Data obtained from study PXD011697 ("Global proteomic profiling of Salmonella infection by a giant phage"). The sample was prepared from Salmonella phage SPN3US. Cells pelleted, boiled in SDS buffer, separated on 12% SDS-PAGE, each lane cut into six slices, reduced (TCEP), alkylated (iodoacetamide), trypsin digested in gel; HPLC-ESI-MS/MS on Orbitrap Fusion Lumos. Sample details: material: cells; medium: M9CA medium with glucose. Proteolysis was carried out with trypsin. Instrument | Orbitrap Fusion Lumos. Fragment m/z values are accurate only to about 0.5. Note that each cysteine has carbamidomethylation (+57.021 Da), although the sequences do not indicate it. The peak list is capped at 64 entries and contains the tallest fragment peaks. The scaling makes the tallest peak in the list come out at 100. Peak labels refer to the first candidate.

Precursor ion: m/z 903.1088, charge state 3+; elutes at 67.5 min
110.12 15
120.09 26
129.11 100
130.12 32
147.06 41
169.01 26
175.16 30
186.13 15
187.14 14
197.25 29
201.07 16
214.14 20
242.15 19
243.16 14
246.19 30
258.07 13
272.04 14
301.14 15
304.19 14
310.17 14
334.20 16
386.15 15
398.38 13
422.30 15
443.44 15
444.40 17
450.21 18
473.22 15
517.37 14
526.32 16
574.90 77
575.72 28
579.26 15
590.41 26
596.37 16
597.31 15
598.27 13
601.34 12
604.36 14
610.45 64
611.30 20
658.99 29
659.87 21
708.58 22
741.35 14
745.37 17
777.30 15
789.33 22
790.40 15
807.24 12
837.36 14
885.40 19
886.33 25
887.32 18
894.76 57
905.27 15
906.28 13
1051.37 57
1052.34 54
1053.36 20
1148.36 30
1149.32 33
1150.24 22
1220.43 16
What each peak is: [(129.11, "a1"), (574.90, "b9^2"), (610.45, "b10^2"), (1051.37, "y9"), (147.06, "y1"), (246.19, "y2"), (1148.36, "b9"), (658.99, "b11^2"), (120.09, "imm F"), (590.41, "y10^2"), (886.33, "b7"), (708.58, "b12^2"), (214.14, "b2"), (450.21, "b4"), (887.32, "b7+i"), (745.37, "y13^2"), (526.32, "y9^2"), (110.12, "imm H"), (186.13, "a2"), (579.26, "y5"), (777.30, "y7-NH3"), (517.37, "b8^2")]
Best match: RGHVFCEFDAPVIKPCQSFGEVK 0.99
Mods: only the fixed ones | Precursor mass error: -0.0 ppm | Share of listed intensity explained: 46% | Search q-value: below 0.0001 | Source protein: Uncharacterized protein (SPN3US_0117, G5DEL0) | Position in protein: 46-68 | Protein's organism: Salmonella phage | Precursor neutral mass: 2706.305 Da | Stretches of unproven order: R1-G2, H3-V4, F5-E7, P15-S18, F19-E21